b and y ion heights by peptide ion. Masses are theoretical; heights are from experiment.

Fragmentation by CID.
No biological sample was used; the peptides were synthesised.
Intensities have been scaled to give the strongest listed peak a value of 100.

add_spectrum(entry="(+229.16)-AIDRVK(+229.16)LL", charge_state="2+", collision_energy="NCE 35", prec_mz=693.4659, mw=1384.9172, mz=[343.213, 392.748, 414.291, 429.310, 486.824, 529.318, 571.377, 602.444, 627.919, 701.512, 784.488, 857.613, 972.640], int=[12, 3, 7, 60, 6, 79, 57, 13, 100, 12, 4, 65, 7], ann=["b4^2", "b5^2", "b2", "y5^2", "y6^2", "b3", "b6^2", "y3", "b7^2", "y4", "b5", "y5", "y6"])

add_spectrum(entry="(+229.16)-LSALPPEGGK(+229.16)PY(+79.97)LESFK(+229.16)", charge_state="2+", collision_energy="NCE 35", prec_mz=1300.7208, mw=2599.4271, mz=[376.276, 430.286, 501.323, 523.344, 610.376, 614.407, 704.932, 711.460, 739.419, 775.425, 803.936, 832.447, 852.503, 874.973, 896.968, 931.515, 937.556, 945.494, 994.021, 994.577, 996.036, 1039.552, 1050.563, 1051.599, 1086.081, 1095.532, 1113.087, 1129.597, 1192.585, 1408.856, 1505.909, 1549.843, 1606.865, 1663.886, 1748.939, 1792.929, 1862.023, 1889.981, 1987.034, 1991.066], int=[9, 11, 42, 6, 9, 100, 2, 6, 17, 1, 13, 7, 16, 4, 11, 3, 28, 55, 53, 32, 10, 16, 14, 8, 6, 9, 42, 15, 71, 50, 1, 10, 6, 20, 4, 9, 5, 40, 66, 4], ann=["y1", "b2", "b3", "y2", "y3", "b4", "b10^2", "b5", "y4", "y8^2", "y9^2", "y10^2", "y5", "b12^2", "y11^2", "b13^2", "b7", "y12^2", "y13^2", "b8", "b14^2", "b15^2", "y14^2", "b9", "y15^2", "y6", "b16^2", "y16^2", "y7", "b10", "b11", "y8", "y9", "y10", "b12", "y11", "b13", "y12", "y13", "b14"])

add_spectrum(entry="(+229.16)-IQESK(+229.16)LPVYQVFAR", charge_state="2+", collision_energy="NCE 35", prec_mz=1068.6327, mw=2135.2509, mz=[343.254, 393.224, 471.313, 492.293, 600.355, 620.352, 627.895, 677.429, 687.387, 725.443, 758.961, 768.959, 783.415, 822.990, 833.480, 872.524, 882.483, 897.509, 946.058, 979.536, 981.577, 1044.645, 1092.620, 1157.729, 1254.782, 1353.851, 1449.878, 1516.914, 1536.910, 1644.973, 1665.953, 1744.041, 1794.011, 1891.109, 1962.146], int=[9, 3, 11, 4, 16, 6, 3, 18, 6, 5, 18, 40, 15, 45, 10, 37, 4, 32, 22, 100, 29, 42, 30, 56, 2, 12, 10, 6, 26, 5, 11, 4, 17, 3, 11], ann=["b1", "y3", "b2", "y4", "b3", "y5", "b7^2", "b8^2", "b4", "y10^2", "b9^2", "y11^2", "y6", "b10^2", "y12^2", "b11^2", "y7", "y13^2", "b12^2", "y8", "b13^2", "b5", "y9", "b6", "b7", "b8", "y10", "b9", "y11", "b10", "y12", "b11", "y13", "b12", "b13"])

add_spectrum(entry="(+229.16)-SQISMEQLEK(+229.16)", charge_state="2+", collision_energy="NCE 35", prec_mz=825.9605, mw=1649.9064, mz=[317.202, 376.276, 445.261, 505.318, 558.345, 618.402, 645.377, 746.461, 776.417, 875.504, 905.460, 1006.544, 1033.519, 1093.576, 1146.603, 1206.660, 1275.645, 1334.719], int=[19, 58, 58, 34, 45, 34, 33, 49, 32, 34, 59, 32, 42, 100, 31, 36, 49, 12], ann=["b1", "y1", "b2", "y2", "b3", "y3", "b4", "y4", "b5", "y5", "b6", "y6", "b7", "y7", "b8", "y8", "b9", "y9"])

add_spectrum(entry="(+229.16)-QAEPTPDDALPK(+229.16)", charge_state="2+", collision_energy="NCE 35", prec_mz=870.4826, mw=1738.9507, mz=[358.229, 376.276, 429.266, 473.328, 558.308, 586.413, 655.361, 656.353, 657.450, 756.409, 772.477, 853.462, 968.489, 984.556, 1083.516, 1085.604, 1154.553, 1182.657, 1267.637, 1311.699, 1364.690, 1382.736], int=[18, 7, 17, 100, 67, 6, 2, 2, 53, 18, 27, 3, 29, 19, 61, 5, 14, 60, 54, 3, 2, 11], ann=["b1", "y1", "b2", "y2", "b3", "y3", "b4", "y10^2", "y4", "b5", "y5", "b6", "b7", "y7", "b8", "y8", "b9", "y9", "b10", "y10", "b11", "y11"])